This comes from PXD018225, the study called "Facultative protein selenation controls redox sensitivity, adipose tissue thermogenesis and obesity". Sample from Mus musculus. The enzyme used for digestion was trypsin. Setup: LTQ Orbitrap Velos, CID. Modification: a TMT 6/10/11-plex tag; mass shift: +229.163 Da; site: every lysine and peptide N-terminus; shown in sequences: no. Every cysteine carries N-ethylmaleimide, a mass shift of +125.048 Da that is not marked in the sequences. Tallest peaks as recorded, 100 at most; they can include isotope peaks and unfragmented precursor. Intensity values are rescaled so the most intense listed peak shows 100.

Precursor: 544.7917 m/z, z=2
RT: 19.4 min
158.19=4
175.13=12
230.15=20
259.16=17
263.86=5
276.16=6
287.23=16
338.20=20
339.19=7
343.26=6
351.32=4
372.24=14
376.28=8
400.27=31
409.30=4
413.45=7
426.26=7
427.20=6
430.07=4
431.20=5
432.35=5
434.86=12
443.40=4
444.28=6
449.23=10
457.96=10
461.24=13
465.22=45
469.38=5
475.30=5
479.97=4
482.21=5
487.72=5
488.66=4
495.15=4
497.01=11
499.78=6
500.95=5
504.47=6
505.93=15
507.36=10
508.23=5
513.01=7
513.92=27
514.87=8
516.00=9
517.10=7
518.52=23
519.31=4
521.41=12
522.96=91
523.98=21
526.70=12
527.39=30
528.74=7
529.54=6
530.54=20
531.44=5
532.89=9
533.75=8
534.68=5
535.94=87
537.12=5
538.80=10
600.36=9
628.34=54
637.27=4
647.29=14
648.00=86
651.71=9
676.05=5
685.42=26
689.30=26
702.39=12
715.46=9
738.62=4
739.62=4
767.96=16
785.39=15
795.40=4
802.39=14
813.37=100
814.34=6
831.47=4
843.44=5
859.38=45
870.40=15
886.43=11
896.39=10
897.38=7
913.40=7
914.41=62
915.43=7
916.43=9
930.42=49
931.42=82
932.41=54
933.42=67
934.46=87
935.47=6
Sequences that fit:
1) GICGQTR: 0.90
Chemical formula: C42[13C]4H78N13[15N]O14S | Monoisotopic mass: 1087.5647 Da | Bonds covered: 4 of 6 | Measured neutral mass: 1087.569 Da | Residues the ladder does not order: G4-Q5, T6-R7
Labelled peaks:
400.27,b(2)
689.30,y(5)
802.39,y(6)
461.24,y(4)
276.16,y(2)
795.40,b(5)-18